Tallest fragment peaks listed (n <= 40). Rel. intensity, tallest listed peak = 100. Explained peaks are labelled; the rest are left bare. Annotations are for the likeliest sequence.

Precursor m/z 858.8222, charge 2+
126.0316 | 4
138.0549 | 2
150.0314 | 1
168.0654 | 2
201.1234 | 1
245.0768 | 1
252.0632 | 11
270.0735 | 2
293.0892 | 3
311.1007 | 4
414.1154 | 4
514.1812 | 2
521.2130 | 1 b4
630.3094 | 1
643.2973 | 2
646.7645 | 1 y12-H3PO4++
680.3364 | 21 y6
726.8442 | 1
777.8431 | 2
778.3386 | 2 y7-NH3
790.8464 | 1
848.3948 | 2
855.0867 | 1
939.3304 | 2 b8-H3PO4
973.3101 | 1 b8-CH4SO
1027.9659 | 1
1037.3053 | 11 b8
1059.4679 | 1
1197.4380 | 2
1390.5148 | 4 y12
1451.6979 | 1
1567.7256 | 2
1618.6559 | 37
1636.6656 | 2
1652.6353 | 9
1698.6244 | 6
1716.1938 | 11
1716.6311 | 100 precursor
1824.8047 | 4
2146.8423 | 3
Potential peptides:
#1 YYGHS[Phospho]M[Oxidation]SDPGTSYR 30%
#2 YYGHSM[Oxidation]S[Phospho]DPGTSYR 30%
Localization is not certain.
Measured neutral mass: 1715.630 Da

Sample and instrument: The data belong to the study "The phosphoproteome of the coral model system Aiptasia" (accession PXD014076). The sample comes from Exaiptasia diaphana. Urea lysis, FASP trypsin/Lys-C digestion, high pH reversed-phase fractionation, TiO2 phosphopeptide enrichment, nanoLC on C18 with Q Exactive HF (DDA) or Orbitrap Fusion Lumos (DIA). Conditions of this sample: material: whole anemones; extract: TiO2 phosphopeptide enrichment after high pH fractionation. The enzyme used for digestion was trypsin. Where isotope peaks gave a fragment's charge, it was converted to its singly charged m/z.